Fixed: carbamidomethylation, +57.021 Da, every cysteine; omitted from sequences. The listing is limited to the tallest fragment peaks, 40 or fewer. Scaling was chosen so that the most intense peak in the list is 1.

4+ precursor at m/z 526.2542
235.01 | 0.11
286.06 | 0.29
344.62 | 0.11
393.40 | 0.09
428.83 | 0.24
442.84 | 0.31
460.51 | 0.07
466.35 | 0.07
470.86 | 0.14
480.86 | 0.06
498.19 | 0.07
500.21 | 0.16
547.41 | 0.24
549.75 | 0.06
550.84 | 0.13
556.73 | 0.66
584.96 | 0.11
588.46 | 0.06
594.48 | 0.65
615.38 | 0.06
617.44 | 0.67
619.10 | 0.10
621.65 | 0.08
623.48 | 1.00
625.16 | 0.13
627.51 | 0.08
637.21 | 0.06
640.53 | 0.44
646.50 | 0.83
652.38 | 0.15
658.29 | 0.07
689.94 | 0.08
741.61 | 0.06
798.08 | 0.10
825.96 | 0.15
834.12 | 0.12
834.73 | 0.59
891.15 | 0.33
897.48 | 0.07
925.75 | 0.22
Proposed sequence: ADIHHNPVDVYRSYISSE
Probability: 99%
Other possibilities: none found
Modified residues: none
Molecular formula: C92H136N26O31
Explained intensity: 49%
Bond coverage: 9 of 17
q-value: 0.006
Protein's organism: Schizosaccharomyces pombe
Observed mass: 2100.988 Da
Fragment matches: 235.01 [y2]; 344.62 [b6²⁺]; 393.40 [b7²⁺]; 442.84 [b8²⁺]; 500.21 [b9²⁺]; 549.75 [b10²⁺]; 556.73 [b14³⁺]; 594.48 [b15³⁺]; 623.48 [b16³⁺]; 652.38 [b17³⁺]; 834.73 [b14²⁺]; 891.15 [b15²⁺]; 925.75 [b16-H2O²⁺]

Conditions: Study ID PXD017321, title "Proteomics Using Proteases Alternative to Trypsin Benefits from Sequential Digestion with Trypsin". Sample origin: Schizosaccharomyces pombe OY26. Experimental condition: strain: oy26; material: whole cell lysate; extract: in-gel digest with GluC. Digested with Glu-C. These are CID spectra acquired on LTQ Orbitrap Elite. Low-resolution MS/MS; allow 0.5 m/z on fragment masses.